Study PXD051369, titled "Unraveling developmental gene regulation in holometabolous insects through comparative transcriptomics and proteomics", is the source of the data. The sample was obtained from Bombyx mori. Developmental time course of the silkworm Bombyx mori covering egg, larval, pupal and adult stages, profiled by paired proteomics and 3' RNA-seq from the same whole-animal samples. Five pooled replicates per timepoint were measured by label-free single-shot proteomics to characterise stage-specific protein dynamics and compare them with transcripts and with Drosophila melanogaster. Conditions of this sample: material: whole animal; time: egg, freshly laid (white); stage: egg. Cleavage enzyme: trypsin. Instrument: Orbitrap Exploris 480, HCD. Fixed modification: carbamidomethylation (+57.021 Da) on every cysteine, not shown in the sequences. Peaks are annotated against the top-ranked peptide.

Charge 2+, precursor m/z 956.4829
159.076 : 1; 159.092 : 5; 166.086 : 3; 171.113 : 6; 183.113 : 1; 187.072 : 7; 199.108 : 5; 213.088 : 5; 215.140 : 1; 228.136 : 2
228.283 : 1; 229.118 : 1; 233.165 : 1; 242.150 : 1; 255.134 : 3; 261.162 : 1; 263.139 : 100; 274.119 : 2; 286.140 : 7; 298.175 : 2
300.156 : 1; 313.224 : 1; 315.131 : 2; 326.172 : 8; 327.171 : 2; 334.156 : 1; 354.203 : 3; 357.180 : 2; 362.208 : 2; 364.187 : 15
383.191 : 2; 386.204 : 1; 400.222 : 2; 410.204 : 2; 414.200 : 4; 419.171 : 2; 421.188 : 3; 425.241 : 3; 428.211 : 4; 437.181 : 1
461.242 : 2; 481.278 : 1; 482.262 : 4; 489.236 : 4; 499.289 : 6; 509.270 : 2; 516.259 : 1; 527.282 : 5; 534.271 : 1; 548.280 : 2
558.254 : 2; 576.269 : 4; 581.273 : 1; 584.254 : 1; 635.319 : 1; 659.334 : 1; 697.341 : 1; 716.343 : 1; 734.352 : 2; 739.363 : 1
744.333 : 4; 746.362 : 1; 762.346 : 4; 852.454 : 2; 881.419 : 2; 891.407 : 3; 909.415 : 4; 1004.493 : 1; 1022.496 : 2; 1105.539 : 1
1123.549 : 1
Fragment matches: 166.086 = y(1)+, 263.139 = y(2)+, 364.187 = y(3)+, 187.072 = b(2)+, 286.140 = b(3)+, 357.180 = b(4)+, 414.200 = b(5)+, 527.282 = b(6)+, 739.363 = b(8)+, 852.454 = b(9)+, 509.270 = b(6)-H2O+, 159.076 = a(2)+, 386.204 = a(5)+, 499.289 = a(6)+, 171.113 = int(VA), 199.108 = int(TP), 213.088 = int(PD), 215.140 = int(IT), 228.136 = int(VAG), 229.118 = int(EV), 233.165 = int(FI-CO), 242.150 = int(AGL), 261.162 = int(FI), 274.119 = int(SW), 300.156 = int(EVA), 326.172 = int(LPD), 334.156 = int(WF), 362.208 = int(FIT), 383.191 = int(GLPD), 419.171 = int(YSW-H2O), 421.188 = int(SWF), 437.181 = int(YSW), 489.236 = int(PDIY), 534.271 = int(SWFI), 576.269 = int(PDIYS), 584.254 = int(YSWF), 762.346 = int(PDIYSW), 159.092 = imm W
Peptide call: GEVAGLPDIYSWFITPF [99%]
Modifications: none; Mass error: +3.0 ppm; Intensity explained: 77%; Backbone bonds with an ion: 10 of 16; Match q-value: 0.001; Measured neutral mass: 1910.951 Da; Specificity: one end was not made by the enzyme; Residues whose order the peaks leave open: G1-E2, P7-D8, Y10-I14